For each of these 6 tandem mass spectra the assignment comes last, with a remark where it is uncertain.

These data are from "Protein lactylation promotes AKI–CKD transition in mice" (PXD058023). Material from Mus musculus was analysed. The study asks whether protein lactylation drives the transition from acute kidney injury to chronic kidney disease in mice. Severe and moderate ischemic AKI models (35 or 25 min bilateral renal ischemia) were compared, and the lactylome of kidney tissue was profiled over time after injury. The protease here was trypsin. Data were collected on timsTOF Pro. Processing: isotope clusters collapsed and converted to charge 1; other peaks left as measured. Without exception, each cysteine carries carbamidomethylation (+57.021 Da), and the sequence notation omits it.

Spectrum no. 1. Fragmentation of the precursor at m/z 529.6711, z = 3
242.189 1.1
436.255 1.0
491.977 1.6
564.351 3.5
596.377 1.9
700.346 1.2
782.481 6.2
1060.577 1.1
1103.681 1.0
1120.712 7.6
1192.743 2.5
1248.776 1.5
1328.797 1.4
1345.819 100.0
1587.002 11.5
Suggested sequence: LKPGAPLKPK[hydroxyisobutyryl]LNPK (prob. 0.35)
Measured neutral mass: 1585.991 Da
What each peak is: 242.189 (b2), 436.255 (int. PGAPL), 491.977 (y13^3), 564.351 (b6), 596.377 (y10^2), 782.481 (y6), 1103.681 (y9-NH3), 1120.712 (y9), 1248.776 (y11), 1328.797 (y12-NH3), 1345.819 (y12), 1587.002 (p)

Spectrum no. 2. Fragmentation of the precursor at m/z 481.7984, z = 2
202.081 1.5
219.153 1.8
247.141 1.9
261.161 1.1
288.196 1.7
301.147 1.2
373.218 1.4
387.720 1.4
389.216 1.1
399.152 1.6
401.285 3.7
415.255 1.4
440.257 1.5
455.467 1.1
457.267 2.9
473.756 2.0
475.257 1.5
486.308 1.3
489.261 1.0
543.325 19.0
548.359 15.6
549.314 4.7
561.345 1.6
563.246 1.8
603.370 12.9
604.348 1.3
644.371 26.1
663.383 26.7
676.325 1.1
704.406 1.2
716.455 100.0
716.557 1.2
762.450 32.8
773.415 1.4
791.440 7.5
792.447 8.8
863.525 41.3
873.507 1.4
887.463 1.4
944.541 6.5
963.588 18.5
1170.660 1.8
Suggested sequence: VFLEK[hydroxyisobutyryl]LK (prob. 0.50); or VFLEKLK[hydroxyisobutyryl] (prob. 0.35)
The doubt is over which residue is modified.
Measured neutral mass: 961.582 Da
What each peak is for the first candidate: 219.153 (a2), 247.141 (b2), 261.161 (int. FL), 457.267 (int. LEK[hydroxyisobutyryl]), 603.370 (y4), 716.455 (y5), 863.525 (y6)

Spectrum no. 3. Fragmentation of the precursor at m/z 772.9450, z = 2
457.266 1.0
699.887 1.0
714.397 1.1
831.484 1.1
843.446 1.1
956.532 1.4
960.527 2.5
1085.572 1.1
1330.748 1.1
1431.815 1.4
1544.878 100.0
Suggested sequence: ITELKEEIEVK[hydroxyisobutyryl]K (prob. 0.40)
Measured neutral mass: 1543.875 Da
What each peak is: 457.266 (b4), 699.887 (b11^2), 714.397 (b6), 831.484 (y6), 843.446 (b7), 956.532 (b8), 960.527 (y7), 1085.572 (b9), 1330.748 (y10), 1544.878 (p)

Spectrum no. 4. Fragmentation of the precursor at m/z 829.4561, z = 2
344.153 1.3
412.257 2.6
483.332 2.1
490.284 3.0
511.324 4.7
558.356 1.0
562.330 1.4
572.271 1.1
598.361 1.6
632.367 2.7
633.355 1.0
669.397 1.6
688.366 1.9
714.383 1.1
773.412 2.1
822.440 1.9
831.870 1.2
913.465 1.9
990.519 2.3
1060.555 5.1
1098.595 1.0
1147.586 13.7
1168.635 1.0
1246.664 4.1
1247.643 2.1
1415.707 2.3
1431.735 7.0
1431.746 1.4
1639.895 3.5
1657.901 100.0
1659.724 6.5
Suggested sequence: LLGQVSAEDLAAEK[hydroxyisobutyryl]K (prob. 0.90)
Formula: C72H124N18O26
Calculated monoisotopic mass: 1656.8934 Da
Explained intensity: 82%
Bond coverage: 8 of 14
Measured neutral mass: 1656.898 Da
What each peak is: 412.257 (b4), 483.332 (a5), 490.284 (y3), 511.324 (b5), 598.361 (b6), 632.367 (y5), 669.397 (b7), 913.465 (b9), 1060.555 (y9), 1147.586 (y10), 1168.635 (b12), 1246.664 (y11), 1431.735 (y13), 1657.901 (p)

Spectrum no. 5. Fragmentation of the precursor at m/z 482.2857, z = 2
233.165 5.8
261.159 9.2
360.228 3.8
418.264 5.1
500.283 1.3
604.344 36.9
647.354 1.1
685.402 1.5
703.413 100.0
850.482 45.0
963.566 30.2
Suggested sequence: IFVWK[hydroxyisobutyryl]GK (prob. 0.85)
Formula: C49H74N10O10
Calculated monoisotopic mass: 962.5589 Da
Explained intensity: 99%
Bond coverage: 4 of 6
Measured neutral mass: 962.557 Da
What each peak is: 233.165 (a2), 261.159 (b2), 360.228 (b3), 418.264 (y3), 500.283 (int. VWK[hydroxyisobutyryl]), 604.344 (y4), 647.354 (int. FVWK[hydroxyisobutyryl]), 703.413 (y5), 850.482 (y6), 963.566 (p)

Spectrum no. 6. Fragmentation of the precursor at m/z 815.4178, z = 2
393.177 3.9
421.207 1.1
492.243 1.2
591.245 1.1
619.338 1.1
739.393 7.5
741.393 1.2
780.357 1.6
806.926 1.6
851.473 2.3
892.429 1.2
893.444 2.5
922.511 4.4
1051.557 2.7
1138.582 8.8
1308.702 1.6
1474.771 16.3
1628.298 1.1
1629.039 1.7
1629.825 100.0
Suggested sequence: ASYAVSEAIPK[hydroxyisobutyryl]DHR (prob. 0.75)
Measured neutral mass: 1628.821 Da
What each peak is: 393.177 (b4), 492.243 (b5), 619.338 (y10^2), 851.473 (y6), 892.429 (b9), 922.511 (y7), 1051.557 (y8), 1138.582 (y9), 1308.702 (y11), 1629.825 (p)